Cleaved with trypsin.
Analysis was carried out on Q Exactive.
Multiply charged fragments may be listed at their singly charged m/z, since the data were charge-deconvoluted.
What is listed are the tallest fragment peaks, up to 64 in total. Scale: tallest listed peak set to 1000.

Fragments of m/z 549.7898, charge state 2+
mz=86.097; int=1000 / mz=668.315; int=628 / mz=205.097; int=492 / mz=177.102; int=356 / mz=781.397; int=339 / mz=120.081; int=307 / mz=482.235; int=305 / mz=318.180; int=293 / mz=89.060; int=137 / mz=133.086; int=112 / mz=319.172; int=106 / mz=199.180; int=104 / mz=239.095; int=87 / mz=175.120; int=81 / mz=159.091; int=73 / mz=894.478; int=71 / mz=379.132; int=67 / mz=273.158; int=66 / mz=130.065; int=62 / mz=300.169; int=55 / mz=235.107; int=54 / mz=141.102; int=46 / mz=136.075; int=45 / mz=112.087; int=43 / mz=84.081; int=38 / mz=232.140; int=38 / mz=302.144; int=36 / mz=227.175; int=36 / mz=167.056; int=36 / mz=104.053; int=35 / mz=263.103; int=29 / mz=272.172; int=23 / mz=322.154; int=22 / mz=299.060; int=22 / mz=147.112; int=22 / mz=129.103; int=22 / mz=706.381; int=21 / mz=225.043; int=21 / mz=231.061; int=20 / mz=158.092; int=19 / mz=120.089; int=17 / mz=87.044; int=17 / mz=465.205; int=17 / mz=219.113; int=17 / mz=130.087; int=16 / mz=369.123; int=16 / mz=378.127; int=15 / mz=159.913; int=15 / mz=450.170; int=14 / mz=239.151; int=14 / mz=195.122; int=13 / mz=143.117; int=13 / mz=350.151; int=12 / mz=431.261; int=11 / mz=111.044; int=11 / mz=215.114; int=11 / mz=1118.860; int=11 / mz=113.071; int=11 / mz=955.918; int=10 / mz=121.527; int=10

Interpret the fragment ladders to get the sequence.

The neutral mass of the precursor (m/z 549.7898, 2+) is 1097.565 Da.

Here is the y series, read from the C-terminus and starting from water plus a proton (19.018):
y1 175.120: +156.102 = R
y2 232.140: +57.020 = G
y3 319.172: +87.032 = S
y4 482.235: +163.063 = Y
y5 668.315: +186.080 = W
y6 781.397: +113.082 = L/I
y7 894.478: +113.081 = L/I
Difference between MH+ and the last y ion: 204.09 = a mass that would fit F + G

b series, N-terminal residue first, counted from a proton (1.007):
b2 205.097: +204.090 = a mass that would fit F + G
b3 318.180: +113.083 = L/I
b4 431.261: +113.081 = L/I

Combined: [204.090 Da]LLWYSGR. These steps give only the mass of each gap. L = Leu or Ile.

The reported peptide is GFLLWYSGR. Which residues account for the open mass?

Gap 204.090 -> GF (204.090)
Peptide mass: 1097.566 Da (calculated).

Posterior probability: 0.99
Fragment matches: 175.120: y1 | 232.140: y2 | 319.172: y3 | 482.235: y4 | 668.315: y5 | 781.397: y6 | 894.478: y7 | 205.097: b2 | 318.180: b3 | 431.261: b4 | 158.092: y1-NH3 | 215.114: y2-NH3 | 302.144: y3-NH3 | 465.205: y4-NH3 | 300.169: b3-H2O | 177.102: a2 | 199.180: int(LL-CO) | 227.175: int(LL) | 322.154: int(WY-CO) | 350.151: int(WY) | 86.097: Imm-L/I | 112.087: Imm-R-NH3 | 120.081: Imm-F | 136.075: Imm-Y | 159.091: Imm-W